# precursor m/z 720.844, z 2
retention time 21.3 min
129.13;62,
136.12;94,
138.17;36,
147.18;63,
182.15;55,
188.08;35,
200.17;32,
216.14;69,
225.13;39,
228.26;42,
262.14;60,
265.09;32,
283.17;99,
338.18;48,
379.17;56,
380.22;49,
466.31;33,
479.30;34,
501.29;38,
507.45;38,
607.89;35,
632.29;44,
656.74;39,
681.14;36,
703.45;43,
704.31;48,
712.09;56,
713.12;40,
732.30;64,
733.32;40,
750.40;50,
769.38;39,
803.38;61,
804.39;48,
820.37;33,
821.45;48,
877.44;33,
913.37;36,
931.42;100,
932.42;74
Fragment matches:
| m/z | ion |
|---|---|
| 182.15 | y1 +Y |
| 283.17 | y2 +T |
| 338.18 | b3 +LSH |
| 732.30 | b7 |
| 803.38 | b8 +A |
| 931.42 | b9 +Q |
| 913.37 | b9-H2O |
| 712.09 | parent-H2O++ |
| 136.12 | imm Y |
| 733.32 | b7 iso1 |
| 932.42 | b9 iso1 |
Possible sequences:
1. LSHSSGYAQLNTY [confident, 99%]
Modified residues: none
Chemical formula: C63H93N17O22
Cleavages seen: 6 of 12
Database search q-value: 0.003
Taxon: Mus musculus
Precursor neutral mass: 1439.673 Da
Specificity: one end was not made by the enzyme
Order not shown by the fragments: L1-H3, S4-Y7, L10-N11

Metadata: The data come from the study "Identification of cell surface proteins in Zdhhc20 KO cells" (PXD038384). Taxonomy: Mus musculus. Conditions of this sample: material: pancreatic cancer cells; genotype: wild type (parental); extract: cell surface biotinylation enrichment. For digestion, trypsin was used. Run on Orbitrap Fusion Lumos, fragmented with HCD. MS2 resolution: low (0.5 m/z tolerance).